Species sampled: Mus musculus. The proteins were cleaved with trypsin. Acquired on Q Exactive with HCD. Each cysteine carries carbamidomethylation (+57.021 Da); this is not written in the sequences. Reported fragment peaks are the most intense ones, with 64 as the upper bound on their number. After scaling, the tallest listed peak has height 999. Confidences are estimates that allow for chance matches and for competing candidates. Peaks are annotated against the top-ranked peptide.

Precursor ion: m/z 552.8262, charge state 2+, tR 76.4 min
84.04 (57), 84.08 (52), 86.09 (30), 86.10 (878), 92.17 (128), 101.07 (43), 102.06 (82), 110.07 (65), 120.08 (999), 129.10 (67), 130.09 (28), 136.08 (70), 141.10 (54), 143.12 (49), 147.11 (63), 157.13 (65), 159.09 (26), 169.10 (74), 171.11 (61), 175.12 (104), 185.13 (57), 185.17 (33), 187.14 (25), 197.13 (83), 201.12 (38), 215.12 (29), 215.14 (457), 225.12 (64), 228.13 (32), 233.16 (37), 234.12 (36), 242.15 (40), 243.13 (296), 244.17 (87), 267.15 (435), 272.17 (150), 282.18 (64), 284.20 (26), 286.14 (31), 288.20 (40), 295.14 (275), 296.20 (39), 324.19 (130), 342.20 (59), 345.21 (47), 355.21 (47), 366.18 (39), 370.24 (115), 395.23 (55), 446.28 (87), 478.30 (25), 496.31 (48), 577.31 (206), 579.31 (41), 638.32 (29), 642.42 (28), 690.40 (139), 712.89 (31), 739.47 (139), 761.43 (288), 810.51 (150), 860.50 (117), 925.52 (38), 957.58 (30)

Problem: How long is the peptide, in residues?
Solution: The peptide has 10 residues.

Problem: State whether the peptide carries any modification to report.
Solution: None.

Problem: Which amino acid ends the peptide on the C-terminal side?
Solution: Lysine, written K.

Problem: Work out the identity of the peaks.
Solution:
mz,ion
147.11,y1
244.17,y2
345.21,y3
642.42,y6
739.47,y7
370.24,y7++
810.51,y8
957.58,y9
295.14,b2
366.18,b3
129.10,y1-H2O
130.09,y1-NH3
267.15,a2
141.10,int AP-CO
157.13,int AI-CO
169.10,int AP
185.13,int AI
187.14,int LT-CO
197.13,int LT-H2O
215.14,int LT
282.18,int PAI
496.31,int PAILT
84.08,K-NH3 immonium
86.10,L/I immonium
120.08,F immonium

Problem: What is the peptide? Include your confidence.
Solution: FFAPAILTPK
Conf.: 0.99

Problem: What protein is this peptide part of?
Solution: RasGAP-activating-like protein 1 (Rasal1, Q9Z268), residues 472 to 481.